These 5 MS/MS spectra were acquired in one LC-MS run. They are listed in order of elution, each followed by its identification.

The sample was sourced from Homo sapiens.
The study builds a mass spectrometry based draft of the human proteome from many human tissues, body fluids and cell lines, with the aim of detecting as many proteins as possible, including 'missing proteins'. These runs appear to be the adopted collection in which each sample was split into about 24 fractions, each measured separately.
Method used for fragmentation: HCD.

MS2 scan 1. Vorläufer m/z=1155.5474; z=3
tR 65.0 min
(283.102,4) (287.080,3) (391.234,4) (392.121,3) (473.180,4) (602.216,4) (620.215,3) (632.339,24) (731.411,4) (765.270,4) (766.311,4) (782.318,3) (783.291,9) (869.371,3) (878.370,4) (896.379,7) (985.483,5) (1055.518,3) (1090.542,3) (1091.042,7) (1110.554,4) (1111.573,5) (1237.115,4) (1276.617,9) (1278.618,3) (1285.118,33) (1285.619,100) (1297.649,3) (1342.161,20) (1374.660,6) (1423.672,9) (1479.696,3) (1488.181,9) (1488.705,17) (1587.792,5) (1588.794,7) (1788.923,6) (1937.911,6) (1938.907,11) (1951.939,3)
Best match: GSC[+57.0215]SVEYIPYEAGTYSLNVTYGGHQVPGSPFK, strong, 90%
Mods: carbamidomethylation on C3
Cleavages seen: 10 of 31
From protein: Filamin-A (FLNA, P21333)
Taxon: Homo sapiens
Residues whose order the peaks leave open: G1-S4, V5-Y7, P9-E11, A12-L17, N18-V19, T20-Y21, G22-Q25, P27-S29, P30-K32
Peaks accounted for:
y24²⁺	1285.118
y6	632.339
b7	783.291
y24-NH3²⁺	1276.617
b8	896.379
y15 13C	1588.794
y21²⁺ 13C	1091.042
y13	1374.660
y15	1587.792
b6-H2O	602.216
b8-H2O	878.370
y7	731.411
y11	1110.554
y3	391.234
b5-H2O	473.180
b3-H2O	287.080
y21²⁺	1090.542
b4	392.121

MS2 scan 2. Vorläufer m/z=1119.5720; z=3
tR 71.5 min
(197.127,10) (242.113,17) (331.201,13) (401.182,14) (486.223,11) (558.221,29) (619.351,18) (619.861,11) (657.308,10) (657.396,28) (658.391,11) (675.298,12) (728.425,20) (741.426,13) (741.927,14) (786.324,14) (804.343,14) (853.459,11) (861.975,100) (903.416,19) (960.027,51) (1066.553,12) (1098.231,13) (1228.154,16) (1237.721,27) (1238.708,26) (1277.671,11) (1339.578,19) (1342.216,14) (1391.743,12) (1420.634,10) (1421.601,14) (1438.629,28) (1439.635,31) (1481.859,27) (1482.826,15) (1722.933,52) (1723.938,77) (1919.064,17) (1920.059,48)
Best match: EGPYEVEVTYDGVPVPGSPFPLEAVAPTKPSK, strong, 90%
Mods: none
Cleavages seen: 11 of 31
From protein: Filamin-A (FLNA, P21333)
Taxon: Homo sapiens
Residues whose order the peaks leave open: E1-V6, T9-G12, P14-V15, P16-S18, P19-F20, P21-V25, P27-K29, P30-K32
Peaks accounted for:
y17²⁺	861.975
y17 13C	1723.938
y17	1722.933
y19²⁺	960.027
b13 13C	1439.635
b5-H2O	558.221
b13	1438.629
y6	657.396
y12	1237.721
y14	1481.859
y7	728.425
b8	903.416
b12	1339.578
y12²⁺	619.351
y19	1919.064
int. PGS	242.113
b7	804.343
y14²⁺ 13C	741.927
b7-H2O	786.324
y3	331.201
y14²⁺	741.426
b6	675.298
y17-NH3²⁺	853.459
int. VP	197.127
b13-H2O	1420.634

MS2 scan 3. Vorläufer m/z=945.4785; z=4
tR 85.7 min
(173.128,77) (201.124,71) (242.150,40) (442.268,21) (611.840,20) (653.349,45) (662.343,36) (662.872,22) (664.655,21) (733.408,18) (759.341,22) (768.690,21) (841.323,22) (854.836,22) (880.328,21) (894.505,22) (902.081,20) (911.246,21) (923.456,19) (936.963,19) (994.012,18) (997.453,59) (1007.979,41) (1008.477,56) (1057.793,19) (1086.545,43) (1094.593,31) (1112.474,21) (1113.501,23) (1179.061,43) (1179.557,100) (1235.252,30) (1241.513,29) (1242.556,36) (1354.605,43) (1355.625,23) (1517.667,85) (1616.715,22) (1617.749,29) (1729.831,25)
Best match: TVLQPAHFTVQTVDAGVGEVLVYIEDPEGHTEEAK, strong, 90%
Mods: none
Cleavages seen: 14 of 34
From protein: Filamin-C (FLNC, Q14315)
Taxon: Homo sapiens
Residues whose order the peaks leave open: T1-V2, L3-Q4, P5-V10, D14-V17, G18-V20, P27-K35
Peaks accounted for:
y22²⁺ 13C	1179.557
y13	1517.667
a2	173.128
b2	201.124
y9	997.453
y18²⁺ 13C	1008.477
b12-H2O²⁺	653.349
y12	1354.605
y22²⁺	1179.061
y18²⁺	1007.979
int. LQ	242.150
b12²⁺	662.343
b10	1094.593
y11	1241.513
y15	1729.831
y14	1616.715
y13²⁺	759.341
y10	1112.474
b4	442.268
b11²⁺	611.840

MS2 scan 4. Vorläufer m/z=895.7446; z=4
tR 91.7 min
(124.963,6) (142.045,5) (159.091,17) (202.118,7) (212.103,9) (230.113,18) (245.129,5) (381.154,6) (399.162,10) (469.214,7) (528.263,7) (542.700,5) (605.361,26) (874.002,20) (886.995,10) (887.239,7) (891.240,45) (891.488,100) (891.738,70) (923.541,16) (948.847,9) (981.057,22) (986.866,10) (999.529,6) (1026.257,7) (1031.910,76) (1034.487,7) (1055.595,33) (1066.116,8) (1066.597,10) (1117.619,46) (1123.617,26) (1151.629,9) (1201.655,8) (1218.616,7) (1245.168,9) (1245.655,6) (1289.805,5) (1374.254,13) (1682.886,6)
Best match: QTWAPERPLVGVN[+0.9840]GLDVTSLRPFDLVIPFTIK, strong, 90%
Mods: deamidation on N13
Cleavages seen: 10 of 31
From protein: Filamin-A (FLNA, P21333)
Taxon: Homo sapiens
Residues whose order the peaks leave open: Q1-T2, P5-V10, G11-V12, G14-L15, T18-I27, P28-K32
Peaks accounted for:
p-NH3⁴⁺	891.488
y28³⁺	1031.910
p-NH3⁴⁺ 13C	891.738
y30³⁺	1117.619
p-H2O⁴⁺	891.240
y29³⁺	1055.595
y5	605.361
y20²⁺	1123.617
y17²⁺	981.057
y15²⁺	874.002
b2	230.113
Imm-W	159.091
y16²⁺	923.541
b3-NH3	399.162
b2-H2O	212.103
y22²⁺	1201.655
y19²⁺	1066.116
a2	202.118
b11-NH3	1218.616
b4-H2O	469.214
int. PF	245.129

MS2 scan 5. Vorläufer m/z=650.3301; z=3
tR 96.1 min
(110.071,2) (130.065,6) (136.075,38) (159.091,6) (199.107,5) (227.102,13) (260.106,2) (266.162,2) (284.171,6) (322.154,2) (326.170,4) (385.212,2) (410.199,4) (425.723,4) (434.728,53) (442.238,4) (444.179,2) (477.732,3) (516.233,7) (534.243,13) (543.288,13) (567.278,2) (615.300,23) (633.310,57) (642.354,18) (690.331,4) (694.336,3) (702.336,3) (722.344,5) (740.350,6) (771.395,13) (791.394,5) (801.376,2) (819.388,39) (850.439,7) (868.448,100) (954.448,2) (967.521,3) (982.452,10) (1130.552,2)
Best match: [+42.0106]-RTFSVWYVPEVTGTHK, strong, 90%
Mods: acetylation on the N-terminus
Cleavages seen: 7 of 15
From protein: Filamin-A (FLNA, P21333)
Taxon: Homo sapiens
Residues whose order the peaks leave open: R1-Y7, G13-T14, H15-K16
Peaks accounted for:
y8	868.448
y8²⁺	434.728
Imm-Y	136.075
y6	642.354
y5	543.288
y7	771.395
int. PE	227.102
y8-H2O	850.439
Imm-W	159.091
y2	284.171
int. PE-CO	199.107
int. VPE	326.170
y8-H2O²⁺	425.723
y4	442.238
y9	967.521
y2-H2O	266.162
Imm-H	110.071